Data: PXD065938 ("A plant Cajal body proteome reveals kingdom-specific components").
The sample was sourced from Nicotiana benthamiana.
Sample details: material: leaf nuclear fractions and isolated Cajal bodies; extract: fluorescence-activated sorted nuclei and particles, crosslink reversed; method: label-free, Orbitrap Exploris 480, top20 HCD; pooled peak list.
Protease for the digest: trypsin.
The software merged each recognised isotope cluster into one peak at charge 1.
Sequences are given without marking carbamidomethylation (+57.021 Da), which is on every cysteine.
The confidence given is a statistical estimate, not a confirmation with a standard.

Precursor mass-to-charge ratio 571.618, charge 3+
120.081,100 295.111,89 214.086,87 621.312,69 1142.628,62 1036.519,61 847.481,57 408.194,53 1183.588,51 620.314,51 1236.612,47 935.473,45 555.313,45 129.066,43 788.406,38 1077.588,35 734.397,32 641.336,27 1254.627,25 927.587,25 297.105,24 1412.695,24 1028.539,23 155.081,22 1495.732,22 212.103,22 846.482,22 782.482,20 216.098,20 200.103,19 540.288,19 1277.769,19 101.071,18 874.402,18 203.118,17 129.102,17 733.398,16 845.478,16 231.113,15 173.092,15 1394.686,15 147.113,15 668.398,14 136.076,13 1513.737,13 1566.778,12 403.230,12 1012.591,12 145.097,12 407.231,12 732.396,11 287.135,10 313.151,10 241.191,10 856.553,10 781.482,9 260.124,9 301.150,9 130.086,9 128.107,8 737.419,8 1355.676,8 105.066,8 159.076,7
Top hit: AGATGTAFTFFTHANAK
Conf.: confident
Other contenders: none found
PTMs: none; Formula: C78H113N21O23; Monoisotopic mass: 1711.8318 Da; Intensity explained: 40%; Observed mass: 1711.832 Da
Peak annotations:
y1+ 147.113
y4+ 403.230
y5+ 540.288
y6+ 641.336
y7+ 788.406
y8+ 935.473
y9+ 1036.519
y10+ 1183.588
y11+ 1254.627
y12+ 1355.676
y13+ 1412.695
y14+ 1513.737
b2+ 129.066
b3+ 200.103
b4+ 301.150
y1-H2O+ 129.102
y1-NH3+ 130.086
y11-H2O+ 1236.612
y13-H2O+ 1394.686
y14-H2O+ 1495.732
y15-H2O+ 1566.778
a2+ 101.071
internal-TGT 260.124
internal-GATG 287.135
immonium F 120.081